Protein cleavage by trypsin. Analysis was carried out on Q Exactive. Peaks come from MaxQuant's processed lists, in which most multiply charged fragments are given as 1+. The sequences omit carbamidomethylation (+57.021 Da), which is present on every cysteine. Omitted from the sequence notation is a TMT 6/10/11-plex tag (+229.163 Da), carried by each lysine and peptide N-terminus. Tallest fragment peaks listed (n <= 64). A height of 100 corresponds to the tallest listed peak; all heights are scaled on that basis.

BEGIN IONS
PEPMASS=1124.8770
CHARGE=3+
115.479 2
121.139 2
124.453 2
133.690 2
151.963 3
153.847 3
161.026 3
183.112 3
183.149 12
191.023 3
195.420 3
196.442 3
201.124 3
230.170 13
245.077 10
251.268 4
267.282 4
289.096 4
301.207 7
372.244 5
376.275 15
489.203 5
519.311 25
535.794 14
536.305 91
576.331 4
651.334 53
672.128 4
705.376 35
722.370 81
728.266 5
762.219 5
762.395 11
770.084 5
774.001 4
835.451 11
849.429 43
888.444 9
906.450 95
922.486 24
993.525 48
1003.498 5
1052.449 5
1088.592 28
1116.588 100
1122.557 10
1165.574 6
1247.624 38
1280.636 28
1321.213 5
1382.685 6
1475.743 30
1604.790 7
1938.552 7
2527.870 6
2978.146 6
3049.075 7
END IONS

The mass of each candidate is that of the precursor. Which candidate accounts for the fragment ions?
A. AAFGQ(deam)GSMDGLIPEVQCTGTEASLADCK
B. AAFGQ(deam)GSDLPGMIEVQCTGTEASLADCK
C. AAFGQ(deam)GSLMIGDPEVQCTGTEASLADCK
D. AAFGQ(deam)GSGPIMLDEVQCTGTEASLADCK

Best fit: D
Ion types: b and y; matched: 18 for A, 18 for B, 18 for C and 22 for D.

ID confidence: near certain, 99%
Matched peaks: 183.112 -> internal-SL-H2O | 201.124 -> internal-SL | 230.170 -> cleaved tag | 245.077 -> internal-DE | 289.096 -> internal-QC | 301.207 -> b1 | 372.244 -> b2 | 376.275 -> y1 | 489.203 -> internal-MLDE | 519.311 -> b3 | 536.305 -> y2 | 576.331 -> b4 | 651.334 -> y3 | 705.376 -> b5 | 722.370 -> y4 | 762.395 -> b6 | 835.451 -> y5 | 849.429 -> b7 | 888.444 -> b8-H2O | 906.450 -> b8 | 922.486 -> y6 | 993.525 -> y7 | 1003.498 -> b9 | 1088.592 -> a10 | 1116.588 -> b10 | 1122.557 -> y8 | 1247.624 -> b11 | 1280.636 -> y10 | 1475.743 -> b13 | 1604.790 -> b14